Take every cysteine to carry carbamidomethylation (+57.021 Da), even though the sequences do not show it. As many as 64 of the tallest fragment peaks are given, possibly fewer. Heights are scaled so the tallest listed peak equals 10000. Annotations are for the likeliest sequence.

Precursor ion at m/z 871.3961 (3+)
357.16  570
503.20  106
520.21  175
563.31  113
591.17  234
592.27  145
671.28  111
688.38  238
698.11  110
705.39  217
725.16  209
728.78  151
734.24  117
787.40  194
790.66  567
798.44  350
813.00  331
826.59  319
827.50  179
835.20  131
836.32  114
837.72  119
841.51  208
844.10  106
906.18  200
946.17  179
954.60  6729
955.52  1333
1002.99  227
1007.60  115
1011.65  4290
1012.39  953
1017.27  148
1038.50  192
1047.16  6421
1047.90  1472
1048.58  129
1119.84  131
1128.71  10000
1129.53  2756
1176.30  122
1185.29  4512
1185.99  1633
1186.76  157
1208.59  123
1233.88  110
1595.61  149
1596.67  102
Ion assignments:
* 357.16 = b3
* 591.17 = b5
* 688.38 = b6-NH3
* 705.39 = b6
* 790.66 = y21(3+)
* 813.00 = y14(2+)
* 841.51 = b15(2+)
* 906.18 = y16(2+)
* 954.60 = y17(2+)
* 1011.65 = y18(2+)
* 1047.16 = y19(2+)
* 1047.90 = b19(2+)
* 1128.71 = y20(2+)
* 1185.29 = y21(2+)
ID: DQIYANPDATEADYNRAGELEEK (confident, 99%)
Mods: none; Chemical formula: C110H166N30O44; Calculated mass: 2611.1674 Da; Mass error: -0.4 ppm; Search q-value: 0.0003; Source protein: ABC transporter ATP binding protein (mhp171, Q601N1); Residues: 100-122; Species: Mesomycoplasma hyopneumoniae; Residues the ladder does not order: D1-Q2, D8-A9, T10-N15, R16-E19, L20-K23

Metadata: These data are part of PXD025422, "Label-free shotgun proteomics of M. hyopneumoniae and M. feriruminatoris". The study covers Mesomycoplasma hyopneumoniae 232 and Mycoplasma feriruminatoris. Washed cell pellets lysed in urea or SDS (FASP) buffer, reduced, alkylated, digested with Lys-C then trypsin, C18 desalted; nanoLC C18 120 min gradient on LTQ-Orbitrap Velos Pro, positive DDA top-20 CID. Experimental condition: strain: 232; material: cells; medium: Hayflick medium without glucose with 0.5% sodium pyruvate; time: 48 h growth. Peptides were generated by digestion with trypsin. Recorded with CID fragmentation (instrument: LTQ Orbitrap Velos). Fragment masses are of low resolution, good to about 0.5 m/z.